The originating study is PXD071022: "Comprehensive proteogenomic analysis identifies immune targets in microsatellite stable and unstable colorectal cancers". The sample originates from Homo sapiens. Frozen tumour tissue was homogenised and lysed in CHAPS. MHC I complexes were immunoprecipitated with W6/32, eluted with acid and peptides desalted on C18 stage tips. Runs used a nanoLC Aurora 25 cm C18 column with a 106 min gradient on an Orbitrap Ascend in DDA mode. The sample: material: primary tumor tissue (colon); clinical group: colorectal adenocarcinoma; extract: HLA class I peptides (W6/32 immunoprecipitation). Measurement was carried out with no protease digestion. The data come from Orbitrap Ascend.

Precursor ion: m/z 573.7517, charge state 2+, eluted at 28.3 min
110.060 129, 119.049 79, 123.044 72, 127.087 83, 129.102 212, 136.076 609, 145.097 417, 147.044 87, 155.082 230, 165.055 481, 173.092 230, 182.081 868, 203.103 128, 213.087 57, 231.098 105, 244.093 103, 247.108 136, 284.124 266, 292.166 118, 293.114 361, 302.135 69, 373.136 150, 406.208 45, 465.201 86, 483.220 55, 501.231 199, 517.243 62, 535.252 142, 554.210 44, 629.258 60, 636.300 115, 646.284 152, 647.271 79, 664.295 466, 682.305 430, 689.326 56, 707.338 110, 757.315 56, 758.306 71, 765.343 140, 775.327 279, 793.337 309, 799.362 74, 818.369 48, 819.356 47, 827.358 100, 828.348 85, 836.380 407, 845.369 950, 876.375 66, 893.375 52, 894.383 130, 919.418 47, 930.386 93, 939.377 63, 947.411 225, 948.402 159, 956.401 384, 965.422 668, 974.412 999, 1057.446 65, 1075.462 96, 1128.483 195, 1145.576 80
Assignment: ATEYKNEEY
How sure: 99%
Formula: C50H71N11O20 | Share of listed intensity explained: 74% | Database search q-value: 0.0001 | Protein's organism: Homo sapiens | Precursor neutral mass: 1145.489 Da
Identified fragments:
110.060 129 [?], 119.049 79 [?], 123.044 72 [?], 127.087 83 [?], 129.102 212 [?], 136.076 609 [immonium Y], 145.097 417 [a2], 147.044 87 [?], 155.082 230 [b2-H2O], 165.055 481 [?], 173.092 230 [b2], 182.081 868 [y1], 203.103 128 [TE-CO internal], 213.087 57 [TE-H2O internal], 231.098 105 [TE internal], 244.093 103 [NE internal], 247.108 136 [?], 284.124 266 [b3-H2O], 292.166 118 [YK internal], 293.114 361 [y2-H2O], 302.135 69 [b3], 373.136 150 [NEE internal], 406.208 45 [YKN internal], 465.201 86 [b4], 483.220 55 [b8++], 501.231 199 [KNEE internal], 517.243 62 [?], 535.252 142 [EYKN internal], 554.210 44 [y4], 629.258 60 [?], 636.300 115 [?], 646.284 152 [?], 647.271 79 [?], 664.295 466 [y5-H2O], 682.305 430 [y5], 689.326 56 [b6-H2O], 707.338 110 [b6], 757.315 56 [?], 758.306 71 [?], 765.343 140 [?], 775.327 279 [?], 793.337 309 [?], 799.362 74 [?], 818.369 48 [b7-H2O], 819.356 47 [b7-NH3], 827.358 100 [y6-H2O], 828.348 85 [y6-NH3], 836.380 407 [b7], 845.369 950 [y6], 876.375 66 [?], 893.375 52 [?], 894.383 130 [?], 919.418 47 [?], 930.386 93 [?], 939.377 63 [?], 947.411 225 [b8-H2O], 948.402 159 [b8-NH3], 956.401 384 [y7-H2O], 965.422 668 [b8], 974.412 999 [y7], 1057.446 65 [y8-H2O], 1075.462 96 [y8], 1128.483 195 [?], 1145.576 80 [?]